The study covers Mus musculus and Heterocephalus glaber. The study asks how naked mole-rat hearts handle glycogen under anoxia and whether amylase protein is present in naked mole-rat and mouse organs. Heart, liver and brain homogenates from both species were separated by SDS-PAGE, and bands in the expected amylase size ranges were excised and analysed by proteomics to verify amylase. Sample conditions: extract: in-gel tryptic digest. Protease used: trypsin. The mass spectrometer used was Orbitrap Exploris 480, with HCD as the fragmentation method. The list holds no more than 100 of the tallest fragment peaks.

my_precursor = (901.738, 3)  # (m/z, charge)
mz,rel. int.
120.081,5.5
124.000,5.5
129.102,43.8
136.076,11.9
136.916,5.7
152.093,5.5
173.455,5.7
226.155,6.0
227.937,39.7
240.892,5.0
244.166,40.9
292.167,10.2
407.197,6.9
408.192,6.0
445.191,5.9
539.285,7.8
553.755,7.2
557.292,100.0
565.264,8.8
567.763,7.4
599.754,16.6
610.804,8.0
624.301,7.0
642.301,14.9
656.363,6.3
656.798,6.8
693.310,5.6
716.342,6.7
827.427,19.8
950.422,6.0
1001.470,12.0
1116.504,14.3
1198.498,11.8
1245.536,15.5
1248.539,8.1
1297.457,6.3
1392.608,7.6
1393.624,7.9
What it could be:
1. YKDSAQKDDM(ox)IFEDC(pam)GNVPSEPK 0.90
Cleavages seen: 13 of 22
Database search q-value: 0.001
Protein: Sodium/potassium-transporting ATPase subunit beta-1 (Atp1b1, P14094)
Residues: 112-134
Stretches of unproven order: Y1-K2, S4-A5, K7-M10, G16-N17, P19-E21, P22-K23
Matched peaks:
557.292  y5
129.102  y1-H2O
244.166  y2
827.427  y8
599.754  b10++
1245.536  y11
1116.504  y10
1001.470  y9
136.076  imm. Y
1198.498  b10
292.167  b2
565.264  b5
539.285  y5-H2O
1392.608  y12
407.197  b3
656.363  y6
226.155  y2-H2O
693.310  b6
120.081  imm. F